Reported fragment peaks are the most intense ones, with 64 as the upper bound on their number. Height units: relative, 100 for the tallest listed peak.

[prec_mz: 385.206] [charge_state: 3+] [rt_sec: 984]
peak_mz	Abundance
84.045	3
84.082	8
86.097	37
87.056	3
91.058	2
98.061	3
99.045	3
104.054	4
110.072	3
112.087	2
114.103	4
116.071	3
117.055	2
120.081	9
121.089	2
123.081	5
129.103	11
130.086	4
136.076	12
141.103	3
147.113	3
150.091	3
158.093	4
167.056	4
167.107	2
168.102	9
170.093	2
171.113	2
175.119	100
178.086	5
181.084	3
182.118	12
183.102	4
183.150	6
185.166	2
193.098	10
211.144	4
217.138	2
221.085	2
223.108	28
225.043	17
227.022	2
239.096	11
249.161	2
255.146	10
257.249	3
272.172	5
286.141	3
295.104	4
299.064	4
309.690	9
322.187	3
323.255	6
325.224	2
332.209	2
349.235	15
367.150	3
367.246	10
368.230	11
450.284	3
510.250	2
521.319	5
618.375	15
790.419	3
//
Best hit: SYIGDPAKFR (weak); SYLGDPAKFR (weak)
Assignments for the first candidate: 175.119 -> y1 | 86.097 -> immonium L/I | 223.108 -> a2 | 618.375 -> y5 | 136.076 -> immonium Y | 120.081 -> immonium F | 309.690 -> y5^2 | 84.082 -> immonium K-NH3 | 521.319 -> y4 | 158.093 -> y1-NH3 | 450.284 -> y3 | 286.141 -> internal-IGD | 790.419 -> y7 | 322.187 -> y2 | 112.087 -> immonium R-NH3 | 171.113 -> internal-IG

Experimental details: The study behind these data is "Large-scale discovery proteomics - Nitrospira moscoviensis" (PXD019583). The sample comes from Nitrospira moscoviensis. Experimental condition: strain: M-1; genome: NZ_CP011801.1; material: cells; medium: NOB mineral salts medium with nitrite; setting: membrane bioreactor, steady state; extract: membrane protein fraction (DDM solubilised). Digestion of the proteins employed trypsin. Source instrument: Q Exactive.